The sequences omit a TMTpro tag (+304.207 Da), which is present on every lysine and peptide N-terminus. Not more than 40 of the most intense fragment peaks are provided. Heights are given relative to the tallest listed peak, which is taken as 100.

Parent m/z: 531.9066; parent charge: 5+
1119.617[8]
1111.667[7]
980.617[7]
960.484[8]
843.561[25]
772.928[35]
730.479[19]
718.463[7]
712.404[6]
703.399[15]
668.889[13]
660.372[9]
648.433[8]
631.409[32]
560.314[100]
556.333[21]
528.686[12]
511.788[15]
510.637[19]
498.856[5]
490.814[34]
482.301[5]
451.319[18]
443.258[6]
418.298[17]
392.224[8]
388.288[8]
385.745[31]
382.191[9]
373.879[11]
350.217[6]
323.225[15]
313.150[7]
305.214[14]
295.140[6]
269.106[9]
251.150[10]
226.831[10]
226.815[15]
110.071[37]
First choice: LNVVLHMPQSIPHDYRK (0.99)
Theoretical neutral mass: 2654.4976 Da; Precursor mass error: -0.4 ppm; Backbone bonds with an ion: 13 of 16; From protein: Putative stress-induced protein OsmC (Bd0298, Q6MR03); Residues: 90-106; Species: Bdellovibrio bacteriovorus; Order not fixed by the main ion series: N2-V3, P8-Q9, Y15-R16
Peak identities: 451.319 (y1 +K); 385.745 (y3^2 +YR); 443.258 (y4^2 +D); 511.788 (y5^2 +H); 1119.617 (y6 +P); 560.314 (y6^2); 373.879 (y6^3); 660.372 (y8^2 +SI); 772.928 (y10^2 +PQ); 418.298 (b1 +L); 631.409 (b3 +NV); 730.479 (b4 +V); 843.561 (b5 +L); 980.617 (b6 +H); 490.814 (b6^2); 1111.667 (b7 +M); 556.333 (b7^2); 668.889 (b9^2 +PQ); 712.404 (b10^2 +S); 482.301 (b6-NH3^2); 703.399 (b10-H2O^2); 251.150 (int LH); 269.106 (int HM); 295.140 (int PQS-H2O); 313.150 (int PQS); 350.217 (int VLH); 382.191 (int LHM); 110.071 (immonium H); 305.214 (tag ion)

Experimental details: The sample was sourced from Bdellovibrio bacteriovorus HD100. The sample: strain: HD100 and K-12 MG1655; material: cell pellet; genotype: wild type; medium: Ca/HEPES buffer. Proteolytic enzyme: trypsin. Measured on Orbitrap Fusion Lumos.